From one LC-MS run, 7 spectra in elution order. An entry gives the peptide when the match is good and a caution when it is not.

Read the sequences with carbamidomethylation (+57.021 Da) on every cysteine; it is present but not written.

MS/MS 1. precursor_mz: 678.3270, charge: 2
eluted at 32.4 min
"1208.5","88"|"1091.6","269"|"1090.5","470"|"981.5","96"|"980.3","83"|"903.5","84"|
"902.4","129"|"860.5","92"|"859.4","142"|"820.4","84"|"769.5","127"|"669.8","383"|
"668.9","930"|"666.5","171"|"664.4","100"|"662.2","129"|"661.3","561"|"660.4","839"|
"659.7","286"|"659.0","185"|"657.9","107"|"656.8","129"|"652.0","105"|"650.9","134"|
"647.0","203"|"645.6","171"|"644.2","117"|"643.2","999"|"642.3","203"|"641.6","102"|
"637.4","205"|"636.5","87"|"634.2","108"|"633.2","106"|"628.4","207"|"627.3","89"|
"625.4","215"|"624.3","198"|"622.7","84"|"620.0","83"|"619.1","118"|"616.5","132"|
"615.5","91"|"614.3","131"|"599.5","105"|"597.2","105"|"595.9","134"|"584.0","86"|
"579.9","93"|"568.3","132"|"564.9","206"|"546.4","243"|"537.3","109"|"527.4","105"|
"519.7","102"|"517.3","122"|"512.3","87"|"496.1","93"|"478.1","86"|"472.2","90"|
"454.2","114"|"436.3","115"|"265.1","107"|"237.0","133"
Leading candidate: TYSTDQLEAAQK picked at isotope +1
Confidence: firm
Could also be: none
Formula: C57H91N15O23
Intensity explained: 22%
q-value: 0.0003
Fragment assignments: 546.4 is y5, 902.4 is y8, 1090.5 is y10, 265.1 is b2, 568.3 is b5, 1208.5 is b11, 769.5 is y7-H2O, 668.9 is prec-H2O²⁺, 903.5 is y8 isotope, 1091.6 is y10 isotope

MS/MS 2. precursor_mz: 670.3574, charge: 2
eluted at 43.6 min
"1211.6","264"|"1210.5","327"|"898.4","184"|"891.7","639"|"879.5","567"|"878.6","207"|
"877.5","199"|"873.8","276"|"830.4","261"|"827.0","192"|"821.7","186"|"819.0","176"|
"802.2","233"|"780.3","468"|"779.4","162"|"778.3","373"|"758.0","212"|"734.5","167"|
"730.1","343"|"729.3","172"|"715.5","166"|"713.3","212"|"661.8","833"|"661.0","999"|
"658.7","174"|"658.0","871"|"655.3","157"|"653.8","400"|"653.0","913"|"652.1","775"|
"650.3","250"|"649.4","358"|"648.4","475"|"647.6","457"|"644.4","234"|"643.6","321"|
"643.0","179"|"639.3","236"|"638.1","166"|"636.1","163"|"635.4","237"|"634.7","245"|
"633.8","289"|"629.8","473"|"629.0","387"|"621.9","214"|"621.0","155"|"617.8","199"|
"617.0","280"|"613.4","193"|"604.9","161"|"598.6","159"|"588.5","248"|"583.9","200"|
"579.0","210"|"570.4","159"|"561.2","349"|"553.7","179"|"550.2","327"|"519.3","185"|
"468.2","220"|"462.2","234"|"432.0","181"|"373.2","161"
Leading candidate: KGEFVEYIPTR picked at isotope +1
Confidence: fair
Could also be: none
Fragment assignments: 373.2 is y3, 778.3 is y6, 877.5 is y7, 1210.5 is y10, 462.2 is b4, 561.2 is b5, 468.2 is y4-H2O, 661.0 is prec-H2O²⁺, 779.4 is y6 isotope, 1211.6 is y10 isotope

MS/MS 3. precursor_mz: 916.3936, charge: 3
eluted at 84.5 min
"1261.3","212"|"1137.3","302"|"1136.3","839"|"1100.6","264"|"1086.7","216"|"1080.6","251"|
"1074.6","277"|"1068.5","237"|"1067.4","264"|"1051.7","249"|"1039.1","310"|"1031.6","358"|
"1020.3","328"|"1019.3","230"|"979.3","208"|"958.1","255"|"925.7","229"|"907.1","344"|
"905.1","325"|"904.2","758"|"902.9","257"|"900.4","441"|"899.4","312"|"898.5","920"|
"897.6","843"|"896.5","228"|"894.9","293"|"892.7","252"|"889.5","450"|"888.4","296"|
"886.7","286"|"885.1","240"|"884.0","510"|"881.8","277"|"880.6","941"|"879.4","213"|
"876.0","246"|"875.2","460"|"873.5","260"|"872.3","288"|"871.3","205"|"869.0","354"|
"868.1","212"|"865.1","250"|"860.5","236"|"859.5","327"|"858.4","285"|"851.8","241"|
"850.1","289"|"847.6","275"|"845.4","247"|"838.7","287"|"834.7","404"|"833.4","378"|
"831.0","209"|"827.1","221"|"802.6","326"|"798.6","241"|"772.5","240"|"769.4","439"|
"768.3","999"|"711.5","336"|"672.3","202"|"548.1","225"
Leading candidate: TESSAPIFNMDDIEEGIEGYEDER picked at isotope +1
Confidence: good
Could also be: none
Formula: C115H172N28O48S
Intensity explained: 25%
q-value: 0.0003
Fragment assignments: 548.1 is y4, 768.3 is y6, 897.6 is y7, 1067.4 is y9, 900.4 is y15²⁺, 1136.3 is y19²⁺, 833.4 is b8, 869.0 is b16²⁺, 925.7 is b17²⁺, 879.4 is y7-H2O, 711.5 is y5 or b13²⁺, 769.4 is y6 isotope

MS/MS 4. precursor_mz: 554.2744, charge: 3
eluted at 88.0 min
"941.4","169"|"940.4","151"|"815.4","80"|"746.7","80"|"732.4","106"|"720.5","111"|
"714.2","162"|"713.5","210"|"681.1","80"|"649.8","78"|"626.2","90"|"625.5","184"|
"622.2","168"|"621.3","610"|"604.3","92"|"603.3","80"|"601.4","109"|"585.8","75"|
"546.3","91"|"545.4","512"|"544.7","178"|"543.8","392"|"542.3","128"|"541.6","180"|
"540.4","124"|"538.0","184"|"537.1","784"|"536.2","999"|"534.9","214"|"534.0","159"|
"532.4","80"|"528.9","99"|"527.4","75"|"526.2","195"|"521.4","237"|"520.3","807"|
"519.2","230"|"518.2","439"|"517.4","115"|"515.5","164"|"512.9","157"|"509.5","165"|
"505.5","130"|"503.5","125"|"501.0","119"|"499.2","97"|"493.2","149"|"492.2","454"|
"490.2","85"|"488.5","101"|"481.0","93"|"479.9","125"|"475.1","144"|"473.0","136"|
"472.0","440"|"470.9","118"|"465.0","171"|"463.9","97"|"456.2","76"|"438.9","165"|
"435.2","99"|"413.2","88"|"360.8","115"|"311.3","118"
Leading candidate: SFQYVSDLVEGLM[Oxidation]R picked at isotope +1
Confidence: firm
Could also be: none
Formula: C73H114N18O24S
Intensity explained: 30%
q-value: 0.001
Fragment assignments: 435.2 is y3, 492.2 is y4, 621.3 is y5, 720.5 is y6, 518.2 is y9²⁺, 713.5 is y12²⁺, 526.2 is b4, 940.4 is b8, 470.9 is b8²⁺, 520.3 is b9²⁺, 475.1 is y8²⁺ or y4-NH3, 604.3 is y5-NH3 or b11-H2O²⁺, 493.2 is y4 isotope, 527.4 is b4 isotope, 622.2 is y5 isotope

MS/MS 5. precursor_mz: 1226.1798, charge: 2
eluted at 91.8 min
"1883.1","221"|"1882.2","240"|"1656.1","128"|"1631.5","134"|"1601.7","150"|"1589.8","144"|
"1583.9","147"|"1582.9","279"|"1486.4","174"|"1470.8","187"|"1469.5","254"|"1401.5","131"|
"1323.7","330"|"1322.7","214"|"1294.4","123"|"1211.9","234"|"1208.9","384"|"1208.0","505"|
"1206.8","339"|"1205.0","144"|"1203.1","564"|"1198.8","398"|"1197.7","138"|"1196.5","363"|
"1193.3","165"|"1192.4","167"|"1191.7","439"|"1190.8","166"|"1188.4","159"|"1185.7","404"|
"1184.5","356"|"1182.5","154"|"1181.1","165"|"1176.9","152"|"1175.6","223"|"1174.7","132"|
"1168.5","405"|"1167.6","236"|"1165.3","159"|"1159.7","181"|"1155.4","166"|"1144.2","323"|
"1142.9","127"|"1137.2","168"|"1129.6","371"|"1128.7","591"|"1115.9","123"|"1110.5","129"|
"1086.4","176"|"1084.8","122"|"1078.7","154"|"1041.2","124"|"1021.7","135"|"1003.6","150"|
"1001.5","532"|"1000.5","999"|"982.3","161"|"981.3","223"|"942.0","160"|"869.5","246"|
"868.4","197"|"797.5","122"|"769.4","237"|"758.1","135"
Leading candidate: DAIAVVAEVLNQVKPEEITGVAGK picked at isotope +1
Confidence: tentative
Could also be: none
Fragment assignments: 1000.5 is y10, 1128.7 is y11, 1582.9 is y15, 1882.2 is y18, 1168.5 is y23²⁺, 769.4 is b8, 868.4 is b9, 1322.7 is b13, 1110.5 is y11-H2O, 1078.7 is b11-NH3, 1001.5 is y10 isotope, 1129.6 is y11 isotope, 1583.9 is y15 isotope, 1883.1 is y18 isotope

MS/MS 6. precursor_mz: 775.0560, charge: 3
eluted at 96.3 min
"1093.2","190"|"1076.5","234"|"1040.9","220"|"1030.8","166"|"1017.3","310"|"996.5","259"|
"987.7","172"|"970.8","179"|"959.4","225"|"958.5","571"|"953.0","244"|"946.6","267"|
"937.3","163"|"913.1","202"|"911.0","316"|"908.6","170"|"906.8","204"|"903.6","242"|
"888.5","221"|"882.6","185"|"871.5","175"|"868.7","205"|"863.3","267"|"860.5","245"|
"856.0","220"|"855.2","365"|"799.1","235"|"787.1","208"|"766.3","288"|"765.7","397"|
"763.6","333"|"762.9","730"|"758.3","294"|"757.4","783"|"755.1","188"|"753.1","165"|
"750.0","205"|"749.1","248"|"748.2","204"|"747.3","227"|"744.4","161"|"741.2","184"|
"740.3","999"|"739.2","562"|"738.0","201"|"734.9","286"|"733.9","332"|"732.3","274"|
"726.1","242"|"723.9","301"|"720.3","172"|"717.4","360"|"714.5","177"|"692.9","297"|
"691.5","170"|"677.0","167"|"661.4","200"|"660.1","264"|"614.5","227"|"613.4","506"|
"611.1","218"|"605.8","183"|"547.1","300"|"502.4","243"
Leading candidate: LMGEVENEDLVFTLETIVDR picked at isotope +1
Confidence: tentative
Could also be: none
Fragment assignments: 502.4 is y4, 732.3 is y6, 739.2 is b13²⁺, 860.5 is b15²⁺, 911.0 is b16²⁺, 958.5 is b17-H2O²⁺, 946.6 is y16²⁺ or y8, 1017.3 is b9 or b18²⁺

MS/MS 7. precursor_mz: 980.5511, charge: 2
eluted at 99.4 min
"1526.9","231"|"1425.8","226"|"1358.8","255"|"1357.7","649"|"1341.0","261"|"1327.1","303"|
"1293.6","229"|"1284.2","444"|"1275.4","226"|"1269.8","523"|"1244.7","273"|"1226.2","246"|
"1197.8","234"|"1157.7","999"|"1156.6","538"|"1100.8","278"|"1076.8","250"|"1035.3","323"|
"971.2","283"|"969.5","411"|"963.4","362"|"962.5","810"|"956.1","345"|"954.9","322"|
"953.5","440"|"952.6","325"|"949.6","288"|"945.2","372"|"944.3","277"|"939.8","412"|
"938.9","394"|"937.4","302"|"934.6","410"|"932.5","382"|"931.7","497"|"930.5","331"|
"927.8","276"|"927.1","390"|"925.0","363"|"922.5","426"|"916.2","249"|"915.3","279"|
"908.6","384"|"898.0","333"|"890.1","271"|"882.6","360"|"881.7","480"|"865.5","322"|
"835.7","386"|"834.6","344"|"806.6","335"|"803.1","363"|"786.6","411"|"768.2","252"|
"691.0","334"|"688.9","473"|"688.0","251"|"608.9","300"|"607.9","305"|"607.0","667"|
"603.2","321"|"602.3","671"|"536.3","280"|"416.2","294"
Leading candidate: YDGVVGVLGALEAISVLQR picked at isotope +1
Confidence: firm
Could also be: none
Formula: C88H147N23O27
Intensity explained: 22%
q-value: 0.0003
Fragment assignments: 416.2 is y3, 602.3 is y5, 786.6 is y7, 915.3 is y8, 1156.6 is y11, 1269.8 is y12, 1425.8 is y14, 931.7 is b10, 1244.7 is b13, 1357.7 is b14, 971.2 is prec-H2O²⁺, 603.2 is y5 isotope, 1358.8 is b14 isotope

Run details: Enzyme used for proteolysis: trypsin. Acquired with CID fragmentation. Low-resolution MS/MS; allow 0.5 m/z on fragment masses.